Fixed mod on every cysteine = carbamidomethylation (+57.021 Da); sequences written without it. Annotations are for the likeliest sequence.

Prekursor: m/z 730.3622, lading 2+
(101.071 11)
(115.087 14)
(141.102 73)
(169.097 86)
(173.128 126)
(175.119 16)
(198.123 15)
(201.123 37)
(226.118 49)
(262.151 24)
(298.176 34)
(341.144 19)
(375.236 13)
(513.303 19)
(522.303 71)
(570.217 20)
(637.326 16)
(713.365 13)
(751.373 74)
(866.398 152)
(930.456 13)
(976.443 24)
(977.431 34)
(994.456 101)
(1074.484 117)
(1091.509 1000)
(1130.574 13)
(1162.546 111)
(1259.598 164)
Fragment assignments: y1 +R (175.119), y2 +S (262.151), y3 +L (375.236), y4 +F (522.303), y5 +D (637.326), y6 +N (751.373), y7 +D (866.398), y8 +Q (994.456), y9 +P (1091.509), y10 +A (1162.546), y11 +P (1259.598), b2 +SL (201.123), b3 +P (298.176), y8-H2O (976.443), y8-NH3 (977.431), y9-NH3 (1074.484), a2 (173.128), int(PA-CO) (141.102), int(PA) (169.097), int(PQ-CO) (198.123), int(PQ) (226.118), int(PQD) (341.144), int(PQDND) (570.217), imm Q (101.071)
Peptide: SLPAPQDNDFLSR
Assignment confidence: 99%
Runners-up: n/a
PTMs: none; Molecular formula: C63H98N18O22; Backbone bonds with an ion: 11 of 12; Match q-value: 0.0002; Neutral mass: 1458.710 Da; Order taken from the database: S1-L2

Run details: Digestion protease: trypsin. Measurements were performed with Orbitrap Fusion Lumos as the instrument.